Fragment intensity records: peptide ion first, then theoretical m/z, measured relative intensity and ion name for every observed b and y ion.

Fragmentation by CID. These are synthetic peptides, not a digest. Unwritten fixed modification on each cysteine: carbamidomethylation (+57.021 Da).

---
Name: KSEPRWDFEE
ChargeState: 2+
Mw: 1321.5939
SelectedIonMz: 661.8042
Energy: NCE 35
mass: [216.134,277.103,345.177,424.171,441.193,442.230,450.222,489.719,523.756,539.198,588.278,597.757,598.331,725.278,784.410,881.379,899.437,978.432,1046.505,1107.474,1175.548,1194.506]
RelativeIntensity: [2,19,12,12,4,8,14,1,13,2,95,16,8,3,6,5,63,100,15,22,11,88]
annotation: ["b2","y2","b3","y3","y6++","b4","b7++","y7++","b8++","y4","b9++","y9++","b5","y5","b6","y6","b7","y7","b8","y8","b9","y9"]

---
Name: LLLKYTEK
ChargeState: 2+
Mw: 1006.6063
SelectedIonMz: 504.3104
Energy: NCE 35
mass: [147.113,227.175,276.155,334.684,340.259,377.203,391.226,431.258,447.768,468.354,540.266,631.418,668.361,732.465,781.445,861.508,894.529]
RelativeIntensity: [2,30,2,1,5,5,43,3,45,4,27,3,33,3,100,14,6]
annotation: ["y1","b2","y2","y5++","b3","y3","y6++","b7++","y7++","b4","y4","b5","y5","b6","y6","b7","y7"]

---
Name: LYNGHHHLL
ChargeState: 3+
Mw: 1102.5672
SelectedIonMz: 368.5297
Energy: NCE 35
mass: [132.102,245.186,277.155,293.143,328.685,357.196,361.672,414.217,430.202,486.744,495.749,519.304]
RelativeIntensity: [3,2,6,2,2,3,4,64,11,15,100,2]
annotation: ["y1","y2","b2","b5++","y5++","y6++","b6++","y7++","b7++","b8++","y8++","y4"]

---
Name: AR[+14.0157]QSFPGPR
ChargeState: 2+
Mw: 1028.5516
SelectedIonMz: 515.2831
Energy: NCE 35
mass: [175.119,213.627,229.130,242.161,272.172,287.161,302.664,329.193,370.220,379.701,394.706,426.246,428.227,457.252,479.764,573.314,604.320,660.346,701.373,758.394,788.405,855.447]
RelativeIntensity: [11,5,3,13,7,3,4,6,54,2,2,61,6,18,10,19,100,45,7,51,92,17]
annotation: ["y1","y4++","b4++","b2","y2","y5++","b5++","y3","b3","b7++","y7++","y4","b8++","b4","y8++","y5","b5","y6","b6","b7","y7","b8"]

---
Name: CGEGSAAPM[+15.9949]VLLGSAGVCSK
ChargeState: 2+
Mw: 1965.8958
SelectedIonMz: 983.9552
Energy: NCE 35
mass: [347.102,394.175,404.123,493.244,550.265,562.193,621.302,633.230,667.844,703.363,708.334,730.282,738.881,765.356,782.397,810.908,875.429,877.318,878.440,903.940,976.386,991.524,1089.470,1090.593,1202.554,1237.628,1259.576,1334.681,1346.608,1405.718,1417.645,1474.667,1573.735,1733.766,1820.798]
RelativeIntensity: [1,9,2,2,11,2,8,11,2,2,9,1,2,56,1,1,1,4,32,2,7,16,11,13,20,3,4,100,4,14,6,2,7,2,5]
annotation: ["b3","y3","b4","y4","y5","b6","y6","b7","y13++","y14++","y7","b8","y15++","y8","y16++","y17++","y18++","b9","y9","y19++","b10","y10","b11","y11","b12","y12","b13","y13","b14","y14","b15","b16","b17","b18","b19"]

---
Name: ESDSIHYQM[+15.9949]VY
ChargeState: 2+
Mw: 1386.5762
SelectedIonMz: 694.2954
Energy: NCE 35
mass: [281.150,428.185,480.707,532.225,554.224,556.244,586.258,603.758,669.284,719.307,832.347,856.366,960.406,1056.482,1107.441,1171.509,1206.510]
RelativeIntensity: [8,6,1,1,48,2,8,100,4,2,3,7,10,1,17,2,7]
annotation: ["y2","y3","b8++","b5","b9++","y4","y9++","b10++","b6","y5","b7","y6","b8","y8","b9","y9","b10"]

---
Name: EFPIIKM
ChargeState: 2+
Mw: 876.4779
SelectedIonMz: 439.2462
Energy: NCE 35
mass: [150.058,277.118,278.153,301.191,364.721,391.237,504.321,600.339,601.374,728.434]
RelativeIntensity: [6,13,100,46,4,18,4,3,31,3]
annotation: ["y1","b2","y2","y5++","b6++","y3","y4","b5","y5","b6"]